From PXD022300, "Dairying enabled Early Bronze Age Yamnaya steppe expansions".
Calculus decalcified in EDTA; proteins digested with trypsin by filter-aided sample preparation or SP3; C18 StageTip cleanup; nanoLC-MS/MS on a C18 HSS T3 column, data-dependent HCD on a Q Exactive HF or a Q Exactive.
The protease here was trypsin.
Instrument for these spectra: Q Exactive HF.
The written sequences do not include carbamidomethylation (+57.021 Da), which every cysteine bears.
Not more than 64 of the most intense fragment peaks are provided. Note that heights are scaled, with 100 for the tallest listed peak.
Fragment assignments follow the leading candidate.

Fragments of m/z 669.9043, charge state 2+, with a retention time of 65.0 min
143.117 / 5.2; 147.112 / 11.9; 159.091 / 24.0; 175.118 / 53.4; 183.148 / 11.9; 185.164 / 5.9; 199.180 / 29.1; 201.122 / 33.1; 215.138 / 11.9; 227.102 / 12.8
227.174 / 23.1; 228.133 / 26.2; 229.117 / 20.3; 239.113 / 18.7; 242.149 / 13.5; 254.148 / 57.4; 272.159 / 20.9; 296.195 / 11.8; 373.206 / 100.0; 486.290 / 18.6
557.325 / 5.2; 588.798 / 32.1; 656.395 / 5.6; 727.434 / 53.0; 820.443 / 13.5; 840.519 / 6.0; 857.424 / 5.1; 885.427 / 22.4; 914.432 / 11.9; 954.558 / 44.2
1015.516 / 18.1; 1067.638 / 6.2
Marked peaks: 147.112 = y1, 373.206 = y3, 486.290 = y4, 557.325 = y5, 656.395 = y6, 727.434 = y7, 840.519 = y8, 954.558 = y9, 1067.638 = y10, 272.159 = b3, 254.148 = b3-H2O, 199.180 = int. IL-CO, 201.122 = int. SI, 227.102 = int. PE, 227.174 = int. IL, 228.133 = int. LN, 242.149 = int. AVA
Peptide: ASILNIAVALPEK
Estimated confidence: 99%
PTMs: none
Theoretical neutral mass: 1337.7919 Da